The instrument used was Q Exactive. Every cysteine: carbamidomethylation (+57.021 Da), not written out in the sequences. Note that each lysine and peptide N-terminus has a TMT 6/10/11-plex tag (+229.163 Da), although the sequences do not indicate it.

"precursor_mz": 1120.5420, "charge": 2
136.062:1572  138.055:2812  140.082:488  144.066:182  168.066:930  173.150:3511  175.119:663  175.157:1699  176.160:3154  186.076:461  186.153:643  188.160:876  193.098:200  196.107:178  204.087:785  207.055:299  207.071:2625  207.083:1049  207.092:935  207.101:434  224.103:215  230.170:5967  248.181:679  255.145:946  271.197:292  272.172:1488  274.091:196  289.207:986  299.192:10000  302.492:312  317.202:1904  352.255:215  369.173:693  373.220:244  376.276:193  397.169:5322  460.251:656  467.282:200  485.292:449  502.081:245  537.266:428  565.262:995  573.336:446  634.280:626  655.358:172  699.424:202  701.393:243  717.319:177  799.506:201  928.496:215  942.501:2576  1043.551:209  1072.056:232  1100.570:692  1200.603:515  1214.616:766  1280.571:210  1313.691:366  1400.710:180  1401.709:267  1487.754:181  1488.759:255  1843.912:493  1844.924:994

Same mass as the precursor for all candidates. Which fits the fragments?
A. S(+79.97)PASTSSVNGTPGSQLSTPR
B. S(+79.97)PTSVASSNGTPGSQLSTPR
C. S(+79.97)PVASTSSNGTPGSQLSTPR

A, i.e. S(+79.97)PASTSSVNGTPGSQLSTPR. b and y ion matches: 16 for A, 12 for B and 12 for C.

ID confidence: almost certain
Assigned peaks: 175.119 [y1], 230.170 [whole tag], 255.145 [y2-NH3], 272.172 [y2], 369.173 [a1], 373.220 [y3], 397.169 [b1], 460.251 [y4], 467.282 [b3-H3PO4], 537.266 [a3], 565.262 [b3], 573.336 [y5], 634.280 [b4-H2O], 655.358 [b5-H3PO4], 701.393 [y6], 928.496 [b8-H3PO4], 942.501 [y9], 1043.551 [y10], 1100.570 [y11], 1200.603 [b11-H3PO4], 1214.616 [y12], 1280.571 [b11-H2O], 1313.691 [y13], 1400.710 [y14], 1401.709 [y14 M+1], 1487.754 [y15], 1488.759 [y15 M+1], 1843.912 [y19], 1844.924 [y19 M+1]